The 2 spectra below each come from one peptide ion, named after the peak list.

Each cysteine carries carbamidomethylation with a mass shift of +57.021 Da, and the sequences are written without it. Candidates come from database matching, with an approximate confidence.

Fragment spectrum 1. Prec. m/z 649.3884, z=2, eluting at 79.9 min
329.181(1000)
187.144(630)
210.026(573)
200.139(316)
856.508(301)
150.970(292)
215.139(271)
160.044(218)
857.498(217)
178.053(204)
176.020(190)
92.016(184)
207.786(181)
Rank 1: TINIPTVTPTLK (strong, 90%)
Precursor error: -2.4 ppm
Fragment ions:
y8 856.51
b2 215.14
b3 329.18
a2 187.14

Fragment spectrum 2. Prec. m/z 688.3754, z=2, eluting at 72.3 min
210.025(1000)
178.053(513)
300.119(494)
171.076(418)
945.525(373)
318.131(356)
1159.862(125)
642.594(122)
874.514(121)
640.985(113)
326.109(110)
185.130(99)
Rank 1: STEIASIQNATLK (strong, 90%)
Precursor error: +0.6 ppm
Fragment ions:
y8 874.51
y9 945.53
b3 318.13
b2-H2O 171.08
b3-H2O 300.12
int. IA 185.13

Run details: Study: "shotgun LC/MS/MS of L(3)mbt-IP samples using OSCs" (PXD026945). Species sampled: Drosophila melanogaster. The study asks how L(3)mbt represses germline genes in cultured Drosophila ovarian somatic cells. L(3)mbt was immunoprecipitated from nuclear extracts of control and L(3)mbt-knockdown cells, in two replicate experiments, to identify interacting proteins, which led to the co-repressor Lint-O (CG2662). Recorded for this sample: strain: ovarian somatic cells (OSC); material: nuclear extract; medium: Shields and Sang M3 insect medium with fly extract and FBS; extract: anti-L(3)mbt immunoprecipitate. Proteolytic enzyme: trypsin. Mass spectrometer Q Exactive Plus, fragmentation HCD.